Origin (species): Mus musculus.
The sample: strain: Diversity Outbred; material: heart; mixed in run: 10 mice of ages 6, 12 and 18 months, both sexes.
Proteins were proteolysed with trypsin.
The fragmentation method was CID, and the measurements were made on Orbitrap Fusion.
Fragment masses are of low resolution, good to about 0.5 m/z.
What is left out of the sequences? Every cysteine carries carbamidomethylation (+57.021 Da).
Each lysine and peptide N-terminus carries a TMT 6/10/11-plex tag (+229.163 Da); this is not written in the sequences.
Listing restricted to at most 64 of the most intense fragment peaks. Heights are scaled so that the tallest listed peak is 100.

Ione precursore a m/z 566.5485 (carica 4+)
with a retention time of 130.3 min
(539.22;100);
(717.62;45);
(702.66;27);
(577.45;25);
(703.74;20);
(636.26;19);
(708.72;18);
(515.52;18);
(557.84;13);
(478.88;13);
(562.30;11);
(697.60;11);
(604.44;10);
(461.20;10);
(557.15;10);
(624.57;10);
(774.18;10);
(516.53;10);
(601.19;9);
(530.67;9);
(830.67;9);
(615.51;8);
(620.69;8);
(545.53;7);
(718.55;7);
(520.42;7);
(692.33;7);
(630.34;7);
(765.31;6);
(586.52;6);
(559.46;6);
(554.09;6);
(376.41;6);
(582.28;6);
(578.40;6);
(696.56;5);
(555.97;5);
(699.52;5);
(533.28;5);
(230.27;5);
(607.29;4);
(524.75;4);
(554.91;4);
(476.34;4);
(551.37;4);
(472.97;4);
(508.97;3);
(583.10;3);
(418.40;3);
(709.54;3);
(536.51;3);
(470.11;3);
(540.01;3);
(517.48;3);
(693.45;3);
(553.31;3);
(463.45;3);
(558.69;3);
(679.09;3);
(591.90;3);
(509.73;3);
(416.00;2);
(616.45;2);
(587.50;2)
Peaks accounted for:
376.41 y1 +K
463.45 y2 +S
520.42 y3 +G
577.45 y4 +G
545.53 y8(2+)
624.57 y10(2+) +SA
774.18 y12(2+) +IW
418.40 b2 +ST
604.44 b4 +VS
559.46 y4-H2O
615.51 y10-H2O(2+)
717.62 y11(2+) or b5
830.67 b6 or y13(2+)
562.30 p-H2O(4+)
578.40 y4 13C
Sequences that fit:
  STVSLIWSAPVYDGGSK and a calcium ion in place of two protons (+37.947 Da), position not fixed by the fragments [90%]
Source protein: Titin (Ttn, A2ASS6) | Measured neutral mass: 2262.165 Da